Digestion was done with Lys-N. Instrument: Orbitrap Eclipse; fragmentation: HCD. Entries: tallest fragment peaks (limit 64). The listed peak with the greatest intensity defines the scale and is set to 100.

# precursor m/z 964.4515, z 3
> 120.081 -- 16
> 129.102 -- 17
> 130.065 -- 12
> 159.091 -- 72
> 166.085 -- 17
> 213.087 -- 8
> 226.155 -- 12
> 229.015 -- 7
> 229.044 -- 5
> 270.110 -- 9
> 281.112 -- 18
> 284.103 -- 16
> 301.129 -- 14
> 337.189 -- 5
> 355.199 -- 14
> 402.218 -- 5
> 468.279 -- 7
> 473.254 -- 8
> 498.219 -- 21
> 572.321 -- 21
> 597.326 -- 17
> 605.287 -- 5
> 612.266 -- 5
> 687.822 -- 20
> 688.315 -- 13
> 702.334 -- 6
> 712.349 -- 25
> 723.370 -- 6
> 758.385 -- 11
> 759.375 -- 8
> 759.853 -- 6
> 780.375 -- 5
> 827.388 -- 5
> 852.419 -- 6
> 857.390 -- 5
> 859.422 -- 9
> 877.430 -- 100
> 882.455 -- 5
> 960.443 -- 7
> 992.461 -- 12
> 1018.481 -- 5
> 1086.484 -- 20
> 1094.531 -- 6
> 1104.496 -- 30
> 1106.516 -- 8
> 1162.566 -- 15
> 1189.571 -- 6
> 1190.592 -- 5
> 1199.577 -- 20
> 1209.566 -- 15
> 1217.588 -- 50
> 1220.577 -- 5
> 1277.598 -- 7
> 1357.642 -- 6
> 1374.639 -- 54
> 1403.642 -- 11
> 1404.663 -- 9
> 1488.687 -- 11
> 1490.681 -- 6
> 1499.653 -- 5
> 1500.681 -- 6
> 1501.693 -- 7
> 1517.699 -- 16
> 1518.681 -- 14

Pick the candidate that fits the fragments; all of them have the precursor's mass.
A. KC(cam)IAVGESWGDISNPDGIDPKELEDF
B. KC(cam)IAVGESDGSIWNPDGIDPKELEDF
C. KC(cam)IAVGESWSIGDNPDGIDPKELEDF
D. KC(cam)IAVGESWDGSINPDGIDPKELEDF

B, peptide KC(cam)IAVGESDGSIWNPDGIDPKELEDF. A count of matched b and y ions gives 17 for A, 20 for B, 17 for C and 17 for D.

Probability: 99%
Identified fragments: 877.430 is y7+ | 159.091 is W immonium | 1374.639 is y12+ | 1217.588 is b12+ | 1104.496 is b11+ | 712.349 is int(PKELED) | 572.321 is b5+ | 498.219 is int(PDGID) | 1086.484 is b11-H2O+ | 1199.577 is b12-H2O+ | 687.822 is y12++ | 281.112 is y2+ | 597.326 is int(PKELE) | 166.085 is y1+ | 1517.699 is b14+ | 120.081 is F immonium | 1162.566 is y10+ | 301.129 is int(WN) | 355.199 is int(PKE) | 992.461 is y8+ | 226.155 is int(PK) | 1403.642 is b13+ | 758.385 is b7+ | 1488.687 is y13+ | 270.110 is int(PDG) | 859.422 is y7-H2O+ | 473.254 is b4+ | 213.087 is int(PD) | 960.443 is b9+ | 1277.598 is y11+ | 468.279 is int(PKEL) | 1501.693 is b14-NH3+ iso1 | 1500.681 is b14-NH3+ | 702.334 is b13++ | 780.375 is y6+ | 337.189 is int(PKE-H2O) | 402.218 is b3+